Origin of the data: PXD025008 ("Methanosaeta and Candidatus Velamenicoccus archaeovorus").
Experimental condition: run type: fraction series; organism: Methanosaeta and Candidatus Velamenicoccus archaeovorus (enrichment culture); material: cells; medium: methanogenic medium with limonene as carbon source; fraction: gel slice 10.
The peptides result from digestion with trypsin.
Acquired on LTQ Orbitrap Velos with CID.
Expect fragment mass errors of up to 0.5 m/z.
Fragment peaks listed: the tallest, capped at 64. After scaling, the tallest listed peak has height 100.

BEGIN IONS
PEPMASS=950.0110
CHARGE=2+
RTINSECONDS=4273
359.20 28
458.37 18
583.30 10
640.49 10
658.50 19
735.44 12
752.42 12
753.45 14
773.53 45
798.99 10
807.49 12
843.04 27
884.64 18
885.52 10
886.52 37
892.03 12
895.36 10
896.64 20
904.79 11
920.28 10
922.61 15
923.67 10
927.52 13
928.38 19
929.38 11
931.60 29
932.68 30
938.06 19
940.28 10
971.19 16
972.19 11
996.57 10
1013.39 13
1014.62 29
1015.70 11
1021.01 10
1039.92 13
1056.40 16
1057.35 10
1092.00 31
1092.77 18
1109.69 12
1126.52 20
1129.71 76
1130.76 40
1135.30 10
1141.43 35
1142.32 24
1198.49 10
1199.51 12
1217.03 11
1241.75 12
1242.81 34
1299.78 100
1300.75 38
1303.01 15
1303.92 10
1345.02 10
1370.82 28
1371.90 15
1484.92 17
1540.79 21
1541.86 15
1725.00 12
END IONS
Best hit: TLAENAGLDQIDSLVALR (firm)
Molecular formula: C81H139N23O29; Monoisotopic mass: 1898.0109 Da; Cleavages seen: 14 of 17; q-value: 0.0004; Measured neutral mass: 1898.007 Da; Stretches of unproven order: T1-L2, S13-L14, A16-L17
What each peak is:
- 359.20: y3
- 458.37: y4
- 583.30: b6-NH3
- 640.49: y6-H2O or b7-NH3
- 658.50: y6
- 752.42: b8-H2O
- 753.45: b8-NH3
- 773.53: y7
- 807.49: y15 2+
- 843.04: y16 2+
- 886.52: y8
- 996.57: b10-NH3 or y9-H2O
- 1014.62: y9
- 1015.70: y9 13C
- 1109.69: b11-NH3
- 1126.52: b11
- 1129.71: y10
- 1130.76: y10 13C
- 1241.75: b12
- 1242.81: y11
- 1299.78: y12
- 1300.75: y12 13C
- 1370.82: y13
- 1371.90: y13 13C
- 1484.92: y14
- 1540.79: b15
- 1541.86: b15 13C
- 1725.00: b17